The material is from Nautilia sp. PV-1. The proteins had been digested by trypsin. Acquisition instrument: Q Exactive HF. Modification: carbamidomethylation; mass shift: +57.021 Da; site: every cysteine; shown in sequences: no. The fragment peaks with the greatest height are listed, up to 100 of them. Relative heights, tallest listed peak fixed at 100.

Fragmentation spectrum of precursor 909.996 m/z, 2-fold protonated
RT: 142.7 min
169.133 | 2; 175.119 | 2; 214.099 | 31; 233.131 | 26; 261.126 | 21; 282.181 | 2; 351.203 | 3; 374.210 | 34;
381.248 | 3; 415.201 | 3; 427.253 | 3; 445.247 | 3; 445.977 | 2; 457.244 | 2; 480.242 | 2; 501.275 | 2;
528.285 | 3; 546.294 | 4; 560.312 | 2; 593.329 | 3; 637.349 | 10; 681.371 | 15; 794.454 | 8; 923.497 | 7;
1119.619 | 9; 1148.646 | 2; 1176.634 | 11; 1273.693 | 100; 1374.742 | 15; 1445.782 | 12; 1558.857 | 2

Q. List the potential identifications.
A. M(+15.99)ILATPGPVEIPYFVR
Posterior probability: 0.99
Next best: none

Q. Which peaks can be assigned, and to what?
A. 175.119 -> y1; 233.131 -> a2; 261.126 -> b2; 351.203 -> int. PGPV; 374.210 -> b3; 381.248 -> b4-CH4SO; 445.247 -> b4; 480.242 -> int. PGPVE; 528.285 -> b5-H2O; 546.294 -> b5; 560.312 -> y9++; 593.329 -> int. PGPVEI; 637.349 -> y11++; 681.371 -> y5; 794.454 -> y6; 923.497 -> y7; 1119.619 -> y9; 1176.634 -> y10; 1273.693 -> y11; 1374.742 -> y12; 1445.782 -> y13; 1558.857 -> y14

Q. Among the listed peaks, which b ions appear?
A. b2, b3, b4 and b5.